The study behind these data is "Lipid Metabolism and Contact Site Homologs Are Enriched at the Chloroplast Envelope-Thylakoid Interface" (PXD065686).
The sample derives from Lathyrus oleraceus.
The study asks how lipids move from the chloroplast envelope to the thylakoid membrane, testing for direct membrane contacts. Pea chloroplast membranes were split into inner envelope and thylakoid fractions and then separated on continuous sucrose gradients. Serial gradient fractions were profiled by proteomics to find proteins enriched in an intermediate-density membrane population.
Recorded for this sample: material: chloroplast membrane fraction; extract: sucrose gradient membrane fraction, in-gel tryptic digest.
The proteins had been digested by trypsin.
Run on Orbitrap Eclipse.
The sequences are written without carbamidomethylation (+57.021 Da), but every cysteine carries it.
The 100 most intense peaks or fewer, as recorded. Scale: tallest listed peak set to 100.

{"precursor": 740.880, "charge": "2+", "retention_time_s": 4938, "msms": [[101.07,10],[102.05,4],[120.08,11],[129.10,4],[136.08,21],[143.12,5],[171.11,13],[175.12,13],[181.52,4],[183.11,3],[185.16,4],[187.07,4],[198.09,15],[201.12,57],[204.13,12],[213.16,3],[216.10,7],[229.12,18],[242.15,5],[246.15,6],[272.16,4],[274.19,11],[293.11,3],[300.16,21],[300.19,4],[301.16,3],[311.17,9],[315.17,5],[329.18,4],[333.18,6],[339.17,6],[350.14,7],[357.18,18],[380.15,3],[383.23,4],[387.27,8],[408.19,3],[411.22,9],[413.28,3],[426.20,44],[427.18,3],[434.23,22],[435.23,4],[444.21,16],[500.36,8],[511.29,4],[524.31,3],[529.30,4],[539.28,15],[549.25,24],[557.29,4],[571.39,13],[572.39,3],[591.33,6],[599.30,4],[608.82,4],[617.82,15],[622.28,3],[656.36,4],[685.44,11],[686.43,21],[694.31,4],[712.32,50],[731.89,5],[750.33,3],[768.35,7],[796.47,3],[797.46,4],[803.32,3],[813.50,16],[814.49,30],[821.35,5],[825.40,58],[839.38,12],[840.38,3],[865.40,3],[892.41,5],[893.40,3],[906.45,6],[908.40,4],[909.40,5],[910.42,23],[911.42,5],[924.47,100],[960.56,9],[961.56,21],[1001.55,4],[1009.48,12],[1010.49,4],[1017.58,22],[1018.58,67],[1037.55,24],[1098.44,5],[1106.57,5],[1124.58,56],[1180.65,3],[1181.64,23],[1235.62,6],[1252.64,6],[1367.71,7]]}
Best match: DLQSIVLYDTEGK (very strong)
Chemical formula: C65H105N15O24
Protein: Copper chaperone (KIW84_074344, A0A9D4VTZ0)
Position in protein: 419-431
Taxon: Pisum sativum
Measured neutral mass: 1479.745 Da
Residues whose order the peaks leave open: D1-L2, G12-K13
Fragment annotation: [(924.47, "y8"), (825.40, "y7"), (201.12, "a2"), (1124.58, "y10"), (712.32, "y6"), (426.20, "b4-H2O"), (549.25, "y5"), (1037.55, "y9"), (434.23, "y4"), (136.08, "Y immonium"), (229.12, "b2"), (357.18, "b3"), (444.21, "b4"), (617.82, "y11-H2O++"), (198.09, "QS-H2O internal"), (539.28, "b5-H2O"), (204.13, "y2"), (101.07, "Q immonium"), (216.10, "QS internal"), (1252.64, "y11"), (333.18, "y3"), (339.17, "b3-H2O"), (906.45, "y8-H2O"), (1235.62, "y11-NH3"), (315.17, "y3-H2O"), (242.15, "LQ internal"), (1106.57, "y10-H2O"), (329.18, "a3"), (300.19, "SIV internal"), (435.23, "y4 M+1"), (187.07, "EG internal"), (557.29, "b5"), (529.30, "a5"), (185.16, "IV-CO internal"), (694.31, "y6-H2O"), (656.36, "b6"), (102.05, "E immonium"), (129.10, "y1-H2O"), (380.15, "YDT internal"), (213.16, "IV internal"), (413.28, "SIVL internal"), (427.18, "b4-NH3")]
Further peaks fit a co-eluting peptide: LGEYGFQNALIVR, charge 2, m/z 740.40; its peaks: b2 171.11, y1 175.12, y2 274.19, b3 300.16, y3 387.27, y4 500.36, y5 571.39, y6 685.44, y7 813.50, y8 960.56, y9 1017.58, y10 1180.65